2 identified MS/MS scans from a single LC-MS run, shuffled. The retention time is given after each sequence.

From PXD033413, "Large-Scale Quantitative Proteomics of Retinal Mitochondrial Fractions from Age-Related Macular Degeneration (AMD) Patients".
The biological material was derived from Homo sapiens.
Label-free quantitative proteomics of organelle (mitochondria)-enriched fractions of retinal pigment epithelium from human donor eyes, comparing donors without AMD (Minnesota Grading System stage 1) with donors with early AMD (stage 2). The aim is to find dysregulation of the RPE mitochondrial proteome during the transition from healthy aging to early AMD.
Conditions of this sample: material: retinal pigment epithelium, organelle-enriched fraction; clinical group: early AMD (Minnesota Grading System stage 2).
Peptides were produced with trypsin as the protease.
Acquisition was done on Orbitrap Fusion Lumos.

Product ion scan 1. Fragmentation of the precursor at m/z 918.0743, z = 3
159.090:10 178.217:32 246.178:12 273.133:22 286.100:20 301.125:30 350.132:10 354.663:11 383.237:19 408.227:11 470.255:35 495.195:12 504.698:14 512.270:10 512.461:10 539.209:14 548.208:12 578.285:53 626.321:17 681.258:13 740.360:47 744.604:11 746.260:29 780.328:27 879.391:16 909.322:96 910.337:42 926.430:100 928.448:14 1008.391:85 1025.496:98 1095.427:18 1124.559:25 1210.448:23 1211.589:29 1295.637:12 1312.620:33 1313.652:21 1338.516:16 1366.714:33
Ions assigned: 159.090 immonium W, 246.178 y2, 273.133 a2, 301.125 b2, 383.237 y3, 504.698 b9(2+), 512.270 y4, 539.209 b10-18(2+), 548.208 b10(2+), 626.321 y5, 740.360 y6, 746.260 b7, 909.322 b8, 926.430 y7, 1008.391 b9, 1025.496 y8, 1095.427 b10, 1124.559 y9, 1210.448 b11, 1211.589 y10, 1295.637 y11-17
Putative peptide: HYTGDDGYVSDTETSVVWNNEHVK
Posterior probability: 0.99
Recorded at 56.9 min

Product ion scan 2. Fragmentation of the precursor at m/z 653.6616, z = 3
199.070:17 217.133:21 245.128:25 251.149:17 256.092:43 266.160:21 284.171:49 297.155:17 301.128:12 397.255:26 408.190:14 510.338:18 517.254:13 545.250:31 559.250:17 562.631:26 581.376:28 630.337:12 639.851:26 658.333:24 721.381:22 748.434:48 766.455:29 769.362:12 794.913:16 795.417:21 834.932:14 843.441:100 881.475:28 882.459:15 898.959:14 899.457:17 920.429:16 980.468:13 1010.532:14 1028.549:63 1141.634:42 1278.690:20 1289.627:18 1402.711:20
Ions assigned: 217.133 internal PF-28, 245.128 internal PF, 251.149 internal HL, 256.092 b3-18, 266.160 y2-18, 284.171 y2, 301.128 internal YH, 397.255 y3, 408.190 internal PFY, 510.338 y4, 545.250 internal PFYH, 562.631 y14(3+), 581.376 y5, 639.851 y11(2+), 658.333 internal PFYHL, 721.381 y12(2+), 766.455 y7, 794.913 y13(2+), 795.417 y13(2+)+i, 834.932 y14-17(2+), 843.441 y14(2+), 881.475 y8, 898.959 y15-18(2+), 899.457 y15-17(2+), 1010.532 y9-18, 1028.549 y9, 1141.634 y10, 1278.690 y11
Putative peptide: GSEPFYHLFDGQALLHK
Posterior probability: 0.99
Recorded at 99.6 min